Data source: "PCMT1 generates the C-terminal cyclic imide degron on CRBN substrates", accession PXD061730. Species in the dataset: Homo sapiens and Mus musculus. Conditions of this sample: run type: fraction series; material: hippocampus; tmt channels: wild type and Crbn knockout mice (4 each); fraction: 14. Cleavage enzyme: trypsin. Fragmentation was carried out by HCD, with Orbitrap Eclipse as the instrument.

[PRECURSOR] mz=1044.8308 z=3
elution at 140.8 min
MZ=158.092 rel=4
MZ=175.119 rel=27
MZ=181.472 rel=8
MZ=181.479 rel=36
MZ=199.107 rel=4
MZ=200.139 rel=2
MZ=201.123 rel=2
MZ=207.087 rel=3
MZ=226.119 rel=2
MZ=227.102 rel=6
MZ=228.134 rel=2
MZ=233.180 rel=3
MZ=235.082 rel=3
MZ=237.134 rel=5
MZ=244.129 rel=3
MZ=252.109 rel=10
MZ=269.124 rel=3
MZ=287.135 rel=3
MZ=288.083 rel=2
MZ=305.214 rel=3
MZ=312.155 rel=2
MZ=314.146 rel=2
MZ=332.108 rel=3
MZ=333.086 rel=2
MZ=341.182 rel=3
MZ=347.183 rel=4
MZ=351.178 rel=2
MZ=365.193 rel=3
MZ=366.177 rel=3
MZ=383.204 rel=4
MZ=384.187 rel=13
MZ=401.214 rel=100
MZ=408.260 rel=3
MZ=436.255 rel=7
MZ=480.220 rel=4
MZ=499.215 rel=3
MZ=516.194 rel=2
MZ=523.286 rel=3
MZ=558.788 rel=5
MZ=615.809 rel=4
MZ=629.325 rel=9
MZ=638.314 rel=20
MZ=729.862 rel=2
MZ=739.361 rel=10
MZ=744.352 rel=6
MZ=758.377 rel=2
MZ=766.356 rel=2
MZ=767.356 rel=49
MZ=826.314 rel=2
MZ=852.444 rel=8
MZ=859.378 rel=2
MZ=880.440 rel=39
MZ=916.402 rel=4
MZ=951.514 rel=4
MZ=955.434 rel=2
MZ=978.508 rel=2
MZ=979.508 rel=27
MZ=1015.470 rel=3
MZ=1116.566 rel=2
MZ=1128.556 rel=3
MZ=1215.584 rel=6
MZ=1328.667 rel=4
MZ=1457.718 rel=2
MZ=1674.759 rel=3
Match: (tmtpro)-MSDEIVHNLDGC(cam)EISLVGDDLDPER (very strong, 99%)
PTMs: a TMTpro tag on the N-terminus and carbamidomethylation on C12
Elemental formula: C124[13C]7H211N33[15N]2O49S2
Measured neutral mass: 3131.471 Da
Assigned peaks: 158.092 is y1-17; 175.119 is y1; 199.107 is internal-PE-28; 200.139 is internal-NL-28; 201.123 is internal-IS; 227.102 is internal-PE; 228.134 is internal-NL; 237.134 is internal-VH; 252.109 is internal-HN; 287.135 is y2-17; 288.083 is internal-GDD; 305.214 is cleaved tag; 332.108 is internal-SDE; 333.086 is internal-DGC(cam); 351.178 is internal-VHN; 365.193 is internal-HNL; 383.204 is y3-18; 384.187 is y3-17; 401.214 is y3; 408.260 is a1; 436.255 is b1; 480.220 is internal-HNLD; 499.215 is y4-17; 523.286 is b2; 558.788 is b7(2+); 615.809 is b8(2+); 629.325 is y5; 638.314 is b3; 729.862 is b10(2+); 739.361 is a4; 744.352 is y6; 758.377 is b11(2+); 767.356 is b4; 852.444 is a5; 859.378 is y7; 880.440 is b5; 916.402 is y8; 951.514 is a6; 979.508 is b6; 1015.470 is y9; 1116.566 is b7; 1128.556 is y10; 1215.584 is y11; 1328.667 is y12; 1457.718 is y13; 1674.759 is y15